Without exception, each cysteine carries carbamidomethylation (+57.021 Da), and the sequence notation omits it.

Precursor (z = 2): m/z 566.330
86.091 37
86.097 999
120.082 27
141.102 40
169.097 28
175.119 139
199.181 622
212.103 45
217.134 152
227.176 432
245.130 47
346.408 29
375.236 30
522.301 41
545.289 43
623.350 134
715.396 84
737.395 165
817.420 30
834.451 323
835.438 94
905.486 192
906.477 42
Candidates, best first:
1. ILAPNTFTVR [99%]
Mods: none
Elemental formula: C52H86N14O14
Intensity explained: 86%
Bond coverage: 7 of 9
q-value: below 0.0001
Neutral mass: 1130.645 Da
Explained peaks: imm. L/I at 86.097; imm. F at 120.082; internal AP-CO at 141.102; internal AP at 169.097; y1 at 175.119; a2 at 199.181; internal PN at 212.103; b2 at 227.176; y3 at 375.236; y4 at 522.301; y5 at 623.350; y6 at 737.395; y7-NH3 at 817.420; y7 at 834.451; y8 at 905.486

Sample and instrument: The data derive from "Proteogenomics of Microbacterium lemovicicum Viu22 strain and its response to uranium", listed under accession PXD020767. The analysed material came from Microbacterium sp. LEw-1055. Sample conditions: strain: Viu22. Proteins were subjected to digestion with trypsin. MS instrument: Q Exactive HF.